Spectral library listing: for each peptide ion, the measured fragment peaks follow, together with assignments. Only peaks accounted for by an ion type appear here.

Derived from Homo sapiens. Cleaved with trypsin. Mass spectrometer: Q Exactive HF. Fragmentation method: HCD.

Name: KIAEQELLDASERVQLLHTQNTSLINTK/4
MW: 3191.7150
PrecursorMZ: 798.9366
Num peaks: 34
230.1495 55 y2-H2O
242.1856 15 b2
248.1597 27 y2
258.1083 11 EQ internal
345.1770 9 y3-NH3
362.2031 33 y3
458.1880 9 AEQE internal
475.2868 12 y4
628.8324 21 y11 2+
675.4064 9 y6
692.0472 11 b18 3+
718.3943 29 y19 3+
725.7314 13 b19 3+
776.4531 12 y7
794.4318 45 y21 3+
794.6839 86 p-NH3 4+
794.9321 100 p-NH3 4+ isotope
812.4454 9 b7
855.9518 11 b15 2+
890.4937 31 y8
917.8155 19 y24 3+
960.8300 9 y25 3+
969.0330 31 b17 2+
984.5167 74 y26 3+
1001.5331 13 y9-NH3
1018.5519 20 y9
1022.2119 24 y27 3+
1037.5660 19 b18 2+
1040.5641 19 b9
1119.5958 31 y10
1134.5986 19 y20 2+
1191.1332 15 y21 2+
1239.6443 13 y11-NH3
1256.6471 13 y11
Confidence: 99%

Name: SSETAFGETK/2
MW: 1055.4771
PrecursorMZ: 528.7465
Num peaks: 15
84.0451 15 E-H2O immonium
102.0556 100 E immonium
120.0810 35 F immonium
129.1026 18 y1-H2O
147.0763 71 a2
147.1134 19 y1
157.0610 45 b2-H2O
175.0715 66 b2
248.1601 44 y2
286.1037 18 b3-H2O
434.2236 66 y4
581.2925 61 y5
652.3307 51 y6
753.3857 81 y7
882.4100 16 y8
Confidence: 99%

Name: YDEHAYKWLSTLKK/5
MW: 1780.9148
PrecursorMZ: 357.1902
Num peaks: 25
129.1024 75 y1-H2O
130.0865 9 y1-NH3
136.0758 100 Y immonium
147.1131 11 y1
159.0916 32 W immonium
209.1036 4 HA internal
242.1862 7 LK internal
249.0974 3 EH-H2O internal
257.1967 3 y2-H2O
267.1080 5 EH internal
275.2074 14 y2
288.6892 5 y5 2+
345.2302 5 y6 2+
364.1271 3 DEH-H2O internal
382.1355 11 DEH internal
388.2919 8 y3
429.7547 2 y7-NH3 2+
453.1730 13 DEHA internal
458.9333 4 y11 3+
489.3388 9 y4
576.3715 15 y5
588.2399 2 a5
616.2363 7 b5
689.4594 6 y6
875.5261 4 y7
Confidence: 99%

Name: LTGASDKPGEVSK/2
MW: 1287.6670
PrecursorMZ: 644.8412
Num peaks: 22
129.1026 30 y1-H2O
130.0869 8 y1-NH3
147.1131 29 y1
187.1443 66 a2
197.1287 8 b2-H2O
215.1395 37 b2
216.1366 7 y2-H2O
234.1450 49 y2
254.1498 28 b3-H2O
272.1627 8 b3
315.2050 8 y3-H2O
331.1646 8 SDK internal
537.7769 61 y11 2+
588.2993 100 y12 2+
616.3301 85 y6
744.4256 27 y7
859.4547 28 y8
946.4880 48 y9
1017.5161 8 y10
1056.5258 13 y11-H2O
1074.5444 80 y11
1175.5807 11 y12
Confidence: 99%

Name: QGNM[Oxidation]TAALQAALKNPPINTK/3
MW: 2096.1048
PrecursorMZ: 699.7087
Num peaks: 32
147.1128 22 y1
169.0611 6 b2-NH3
173.0921 7 y3-NH3 2+
186.0872 7 b2
242.1503 12 LQ internal
248.1604 14 y2
283.1032 32 b3-NH3
313.1872 8 ALQ internal
362.2031 13 y3
384.2237 7 AALQ internal
422.2391 7 NPPI internal
430.1375 17 b4-NH3
456.2658 7 y8 2+
572.3429 15 y5
647.8809 7 y12 2+
651.3826 8 y6-H2O
652.3669 7 y6-NH3
669.3932 100 y6
672.2792 10 b7-H2O
673.2614 9 b7-NH3
690.2816 9 b7
693.7088 22 p-H2O 3+
704.4247 12 y13 2+
739.9379 17 y14 2+
775.4568 25 y15 2+
783.4366 45 y7
825.9792 17 y16 2+
911.5314 23 y8
1024.6168 17 y9
1055.4907 8 b11-H2O
1166.6849 16 y11
1168.5793 7 b12-H2O
Confidence: 99%